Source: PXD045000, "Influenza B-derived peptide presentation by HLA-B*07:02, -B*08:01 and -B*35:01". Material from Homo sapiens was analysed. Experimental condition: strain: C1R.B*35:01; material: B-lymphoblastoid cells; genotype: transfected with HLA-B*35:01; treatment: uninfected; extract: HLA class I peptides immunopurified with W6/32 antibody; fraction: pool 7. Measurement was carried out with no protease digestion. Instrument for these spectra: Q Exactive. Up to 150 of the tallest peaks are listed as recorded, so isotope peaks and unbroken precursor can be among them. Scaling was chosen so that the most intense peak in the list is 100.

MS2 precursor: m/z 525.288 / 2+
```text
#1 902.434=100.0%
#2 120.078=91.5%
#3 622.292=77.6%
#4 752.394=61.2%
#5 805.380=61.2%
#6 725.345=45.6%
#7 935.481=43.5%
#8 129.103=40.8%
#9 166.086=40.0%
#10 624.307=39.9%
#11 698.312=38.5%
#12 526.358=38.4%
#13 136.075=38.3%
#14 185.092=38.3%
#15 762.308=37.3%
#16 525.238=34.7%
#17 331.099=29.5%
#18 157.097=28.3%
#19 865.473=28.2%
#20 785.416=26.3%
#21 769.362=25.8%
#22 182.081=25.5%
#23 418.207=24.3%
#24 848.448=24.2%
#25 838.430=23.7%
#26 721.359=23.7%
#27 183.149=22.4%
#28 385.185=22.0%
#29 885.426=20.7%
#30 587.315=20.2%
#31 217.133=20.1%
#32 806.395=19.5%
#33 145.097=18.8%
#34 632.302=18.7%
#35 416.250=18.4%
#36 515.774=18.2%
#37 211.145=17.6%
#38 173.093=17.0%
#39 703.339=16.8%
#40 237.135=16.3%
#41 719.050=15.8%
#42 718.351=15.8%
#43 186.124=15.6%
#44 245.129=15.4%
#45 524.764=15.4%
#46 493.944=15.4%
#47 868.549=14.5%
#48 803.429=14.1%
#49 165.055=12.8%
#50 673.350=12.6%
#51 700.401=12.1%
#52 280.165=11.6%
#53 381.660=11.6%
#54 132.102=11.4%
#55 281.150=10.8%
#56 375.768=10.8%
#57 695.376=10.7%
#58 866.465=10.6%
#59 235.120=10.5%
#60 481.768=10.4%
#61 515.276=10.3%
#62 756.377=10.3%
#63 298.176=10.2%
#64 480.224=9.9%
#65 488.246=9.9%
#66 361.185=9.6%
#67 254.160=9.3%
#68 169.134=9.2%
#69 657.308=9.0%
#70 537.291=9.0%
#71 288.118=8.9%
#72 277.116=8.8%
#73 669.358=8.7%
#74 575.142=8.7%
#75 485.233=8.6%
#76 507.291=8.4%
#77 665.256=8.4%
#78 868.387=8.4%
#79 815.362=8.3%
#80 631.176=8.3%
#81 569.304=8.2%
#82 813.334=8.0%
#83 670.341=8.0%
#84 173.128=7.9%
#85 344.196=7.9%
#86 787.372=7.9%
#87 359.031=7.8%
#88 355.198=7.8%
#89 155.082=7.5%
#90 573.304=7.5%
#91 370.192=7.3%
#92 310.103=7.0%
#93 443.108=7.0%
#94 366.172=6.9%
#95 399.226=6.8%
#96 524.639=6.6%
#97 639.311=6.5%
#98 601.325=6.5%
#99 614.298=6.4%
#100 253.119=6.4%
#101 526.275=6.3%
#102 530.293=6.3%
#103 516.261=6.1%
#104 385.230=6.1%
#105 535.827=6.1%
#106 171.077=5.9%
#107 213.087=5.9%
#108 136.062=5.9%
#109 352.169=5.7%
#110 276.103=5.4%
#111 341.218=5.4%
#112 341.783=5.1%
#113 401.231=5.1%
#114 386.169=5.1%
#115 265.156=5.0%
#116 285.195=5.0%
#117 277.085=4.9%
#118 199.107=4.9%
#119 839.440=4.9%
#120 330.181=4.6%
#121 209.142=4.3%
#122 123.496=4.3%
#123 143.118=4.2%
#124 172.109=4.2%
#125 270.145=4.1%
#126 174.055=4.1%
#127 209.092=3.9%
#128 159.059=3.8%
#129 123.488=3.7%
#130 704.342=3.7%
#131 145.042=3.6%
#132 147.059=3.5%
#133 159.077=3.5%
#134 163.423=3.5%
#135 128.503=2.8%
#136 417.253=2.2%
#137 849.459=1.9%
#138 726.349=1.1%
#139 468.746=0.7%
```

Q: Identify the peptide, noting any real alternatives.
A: SPLGSTGGKVF
Chance of being right: 99%

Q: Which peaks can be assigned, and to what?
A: 157.10 [a2], 166.09 [y1], 185.09 [b2], 265.16 [y2], 280.17 [b3-H2O], 298.18 [b3], 355.20 [b4], 481.77 [y10^2], 507.29 [y5], 639.31 [b8-H2O], 695.38 [y7], 752.39 [y8], 785.42 [b9], 848.45 [y9-NH3], 849.46 [y9-NH3+i], 865.47 [y9], 866.47 [b10-H2O]
Another precursor seems to contribute: FPSSNVHVY/2 at m/z 525.26, with 182.08 [y1], 245.13 [b2], 281.15 [y2], 418.21 [y3], 632.30 [b6], 718.35 [y6], 769.36 [b7], 805.38 [y7], 902.43 [y8]